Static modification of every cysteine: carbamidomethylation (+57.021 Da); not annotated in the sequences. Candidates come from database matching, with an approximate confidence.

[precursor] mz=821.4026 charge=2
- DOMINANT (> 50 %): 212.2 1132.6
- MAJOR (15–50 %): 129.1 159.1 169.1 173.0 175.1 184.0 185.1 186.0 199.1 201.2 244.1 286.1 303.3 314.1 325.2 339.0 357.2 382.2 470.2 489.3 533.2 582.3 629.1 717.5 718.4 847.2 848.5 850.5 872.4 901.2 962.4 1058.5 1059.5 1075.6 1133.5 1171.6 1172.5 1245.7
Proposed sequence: GQPNLGLDEQTWQR - almost certain
Modified residues: none | Theoretical neutral mass: 1640.7907 Da | Precursor mass error: -0.0 ppm | Matched intensity: 40% | Cleavages seen: 9 of 13 | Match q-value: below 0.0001 | Source protein: Linear gramicidin synthetase subunit D (mps2, Q3L891) | Residues: 2227-2240 | Species: Mycolicibacterium smegmatis | Observed mass: 1640.791 Da | Order not shown by the fragments: G1-Q2, P3-N4, D8-E9, Q10-T11
Matched peaks: 159.1 = Imm-W | 169.1 = b_2-NH3+ | 175.1 = y_1+ | 186.0 = b_2+ | 286.1 = y_2-NH3+ | 303.3 = y_2+ | 489.3 = y_3+ | 718.4 = y_5+ | 962.4 = y_7+ | 1058.5 = y_8-NH3+ | 1075.6 = y_8+ | 1132.6 = y_9+ | 1133.5 = y_9+ isotope | 1245.7 = y_10+

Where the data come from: Derived from Mycolicibacterium smegmatis. Sample conditions: material: whole cells; medium: Middlebrook 7H9; time: mid-exponential phase (OD600 0.8); genotype: nagA deletion mutant. Digested with trypsin. Instrument of acquisition: Orbitrap Fusion. Fragment masses are of low resolution, good to about 0.5 m/z.